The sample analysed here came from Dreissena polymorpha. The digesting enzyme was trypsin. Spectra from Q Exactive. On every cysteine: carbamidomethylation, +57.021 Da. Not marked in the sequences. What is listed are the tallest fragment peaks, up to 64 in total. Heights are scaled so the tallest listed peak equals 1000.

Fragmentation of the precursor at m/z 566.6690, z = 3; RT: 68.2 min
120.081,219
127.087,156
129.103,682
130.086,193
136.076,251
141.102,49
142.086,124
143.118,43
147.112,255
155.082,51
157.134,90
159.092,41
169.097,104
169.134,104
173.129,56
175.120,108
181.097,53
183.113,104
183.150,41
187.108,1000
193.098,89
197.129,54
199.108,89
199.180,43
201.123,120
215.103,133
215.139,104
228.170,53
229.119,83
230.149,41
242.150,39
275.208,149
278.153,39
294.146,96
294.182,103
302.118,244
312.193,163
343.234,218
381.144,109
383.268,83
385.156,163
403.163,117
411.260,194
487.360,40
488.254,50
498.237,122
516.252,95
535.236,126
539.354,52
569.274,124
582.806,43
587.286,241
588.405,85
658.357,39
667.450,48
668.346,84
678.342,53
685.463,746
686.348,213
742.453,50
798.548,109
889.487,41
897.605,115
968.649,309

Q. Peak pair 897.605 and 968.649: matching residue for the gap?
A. Subtraction gives 71.044, which matches the residue mass of alanine (A) (71.037).

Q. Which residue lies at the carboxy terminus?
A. Lysine, K.

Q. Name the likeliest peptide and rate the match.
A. DVPGM[+15.9949]TIAVIPTLVKK, 99%

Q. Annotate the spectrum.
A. 147.112 -> y(1) +K; 275.208 -> y(2) +K; 487.360 -> y(4) +LV; 588.405 -> y(5) +T; 685.463 -> y(6) +P; 343.234 -> y(6) 2+; 798.548 -> y(7) +I; 897.605 -> y(8) +V; 968.649 -> y(9) +A; 742.453 -> y(14) 2+; 215.103 -> b(2) +DV; 129.103 -> y(1)-H2O; 130.086 -> y(1)-NH3; 667.450 -> y(6)-H2O; 294.146 -> b(3)-H2O; 187.108 -> a(2); 294.182 -> internal IPT-H2O; 302.118 -> internal PGM[+15.9949]; 312.193 -> internal IPT; 403.163 -> internal PGM[+15.9949]T; 411.260 -> internal VIPT; 516.252 -> internal PGM[+15.9949]TI; 539.354 -> internal PTLVK; 587.286 -> internal PGM[+15.9949]TIA

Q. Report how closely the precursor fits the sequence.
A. With a calculated m/z of 566.6672, the error comes to +3.2 ppm.

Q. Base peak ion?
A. Peak at m/z 187.108, assigned a(2): the first 2 residues (DV), charge 1+, minus CO.

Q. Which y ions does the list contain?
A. y1, y2, y4, y5, y6, y7, y8, y9 and y14.